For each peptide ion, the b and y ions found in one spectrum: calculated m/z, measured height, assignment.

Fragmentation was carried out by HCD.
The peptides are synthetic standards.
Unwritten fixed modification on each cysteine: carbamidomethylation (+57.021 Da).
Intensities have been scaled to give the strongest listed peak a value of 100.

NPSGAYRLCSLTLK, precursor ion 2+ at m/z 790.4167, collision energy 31
'733.395','100' [y13 2+]
'147.113','86' [y1]
'260.197','68' [y2]
'361.245','56' [y3]
'1320.636','53' [b12]
'660.822','49' [b12 2+]
'212.103','45' [b2]
'1433.721','38' [b13]
'1219.589','34' [b11]
'684.869','27' [y12 2+]
'1281.698','25' [y11]
'553.756','21' [b10 2+]
'1368.730','20' [y12]
'746.358','19' [b7]
'1153.640','18' [y9]
'610.298','17' [b11 2+]
'561.361','15' [y5]
'1106.505','15' [b10]
'1019.473','13' [b9]
'299.135','12' [b3]
'474.329','12' [y4]
'721.391','11' [y6]
'859.442','11' [b8]
'717.364','10' [b13 2+]
'427.194','9' [b5]
'834.475','8' [y7]
'1224.677','7' [y10]
'641.353','4' [y11 2+]
'990.576','4' [y8]
'356.156','3' [b4]

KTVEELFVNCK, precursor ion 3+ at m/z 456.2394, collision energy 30
'520.255','100' [y4]
'421.186','88' [y3]
'667.323','75' [y5]
'587.304','65' [b5]
'700.388','50' [b6]
'307.143','45' [y2]
'569.284','18' [y9 2+]
'458.261','14' [b4]
'847.456','12' [b7]
'334.165','11' [y5 2+]
'147.113','8' [y1]
'329.218','7' [b3]
'260.631','5' [y4 2+]
'780.407','5' [y6]
'230.150','3' [b2]
'424.232','3' [b7 2+]

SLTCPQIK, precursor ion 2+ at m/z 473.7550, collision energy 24
'746.387','100' [y6]
'485.308','31' [y4]
'201.123','30' [b2]
'373.697','26' [y6 2+]
'645.339','20' [y5]
'302.171','6' [b3]
'147.113','5' [y1]
'430.239','4' [y7 2+]
'260.197','2' [y2]
'323.173','1' [y5 2+]
'800.397','1' [b7]

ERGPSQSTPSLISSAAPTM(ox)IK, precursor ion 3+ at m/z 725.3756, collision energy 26
'921.471','100' [y9]
'605.333','88' [y5]
'676.370','58' [y6]
'1140.564','47' [b11]
'843.396','44' [b8]
'747.407','39' [y7]
'570.786','37' [b11 2+]
'834.439','37' [y8]
'627.328','36' [b12 2+]
'1034.555','27' [y10]
'670.844','16' [b13 2+]
'1027.480','15' [b10]
'666.366','14' [y13 2+]
'1253.648','13' [b12]
'514.244','10' [b10 2+]
'1331.724','9' [y13]
'655.316','7' [b6]
'749.878','7' [b15 2+]
'785.397','7' [b16 2+]
'147.113','6' [y1]
'714.360','4' [b14 2+]
'422.201','3' [b8 2+]
'742.348','3' [b7]
'303.170','2' [y5 2+]

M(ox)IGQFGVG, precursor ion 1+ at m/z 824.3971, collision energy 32
'261.127','100' [b2]
'446.207','98' [b4]
'318.148','71' [b3]
'593.275','30' [b5]
'379.198','27' [y4]
'650.297','21' [b6]
'749.365','16' [b7]
'175.108','12' [y2]

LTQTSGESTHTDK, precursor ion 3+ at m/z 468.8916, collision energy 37
'688.326','100' [y6]
'363.187','88' [y3]
'874.390','80' [y8]
'961.422','72' [y9]
'500.246','66' [y4]
'147.113','53' [y1]
'262.140','47' [y2]
'215.139','45' [b2]
'481.215','34' [y9 2+]
'601.294','34' [y5]
'1062.470','33' [y10]
'817.369','26' [y7]
'437.699','19' [y8 2+]
'250.627','14' [y4 2+]

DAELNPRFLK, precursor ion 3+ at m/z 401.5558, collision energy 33
'147.113','100' [y1]
'660.419','100' [y5]
'330.713','43' [y5 2+]
'774.462','43' [y6]
'444.277','42' [y7 2+]
'187.071','40' [b2]
'387.735','37' [y6 2+]
'508.798','28' [y8 2+]
'260.197','22' [y2]
'887.546','8' [y7]
'316.114','6' [b3]
'544.317','6' [y9 2+]
'563.366','5' [y4]
'407.265','3' [y3]

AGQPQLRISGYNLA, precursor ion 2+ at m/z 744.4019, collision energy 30
'1231.679','100' [y11]
'1285.665','58' [b12]
'257.124','52' [b3]
'643.336','44' [b12 2+]
'616.343','40' [y11 2+]
'1171.622','40' [b11]
'203.139','31' [y2]
'129.066','30' [b2]
'951.537','27' [b9]
'699.878','24' [b13 2+]
'864.505','24' [b8]
'751.421','18' [b7]
'586.315','17' [b11 2+]
'893.484','16' [y8]
'1008.559','16' [b10]
'317.182','10' [y3]
'1006.568','9' [y9]
'1134.627','8' [y10]
'595.320','7' [b6]
'354.177','6' [b4]
'482.236','5' [b5]
'680.373','5' [y12 2+]
'504.783','3' [b10 2+]
'624.299','2' [y6]

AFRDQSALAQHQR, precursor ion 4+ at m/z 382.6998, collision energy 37
'175.119','100' [y1]
'639.332','93' [y5]
'440.236','77' [y3]
'568.295','53' [y4]
'303.178','45' [y2]
'677.337','33' [b12 2+]
'705.331','32' [b6]
'220.622','24' [y3 2+]
'752.416','22' [y6]
'490.241','18' [b4]
'320.170','12' [y5 2+]
'376.712','12' [y6 2+]
'618.299','8' [b5]
'375.214','7' [b3]
'219.113','6' [b2]
'437.229','5' [y11 3+]

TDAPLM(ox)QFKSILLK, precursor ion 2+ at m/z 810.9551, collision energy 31
'667.399','100' [y11 2+]
'702.918','64' [y12 2+]
'147.113','28' [y1]
'260.197','27' [y2]
'217.082','23' [b2]
'288.119','14' [b3]
'373.281','14' [y3]
'1123.654','13' [y9]
'848.560','12' [y7]
'976.619','11' [y8]
'573.397','10' [y5]
'701.492','9' [y6]
'1333.791','8' [y11]
'1361.713','7' [b12]
'385.172','6' [b4]
'562.331','6' [y9 2+]
'1248.629','5' [b11]
'568.276','3' [b10 2+]
'618.873','3' [y10 2+]
'760.431','3' [y13 2+]
'1135.545','3' [b10]
'498.256','2' [b5]
'920.418','2' [b8]
'1236.738','2' [y10]

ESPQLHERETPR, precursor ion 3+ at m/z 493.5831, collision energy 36
'631.834','100' [y10 2+]
'519.278','74' [y8 2+]
'583.307','71' [y9 2+]
'462.736','48' [y7 2+]
'175.119','14' [y1]
'394.206','13' [y6 2+]
'272.172','8' [y2]
'329.685','8' [y5 2+]
'502.262','8' [y4]
'675.350','8' [y11 2+]
'373.219','7' [y3]
'217.082','6' [b2]
'658.363','2' [y5]

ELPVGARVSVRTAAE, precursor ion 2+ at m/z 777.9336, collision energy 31
'713.412','100' [y14 2+]
'704.407','22' [b14 2+]
'656.870','21' [y13 2+]
'582.846','12' [b11 2+]
'148.060','5' [y1]
'219.098','5' [y2]
'243.134','5' [b2]
'530.299','5' [y10 2+]
'733.384','5' [y7]
'494.780','4' [y9 2+]
'832.452','4' [y8]
'340.187','3' [b3]
'633.370','3' [b12 2+]
'668.888','3' [b13 2+]
'723.415','3' [b7]
'391.182','2' [y4]
'547.283','2' [y5]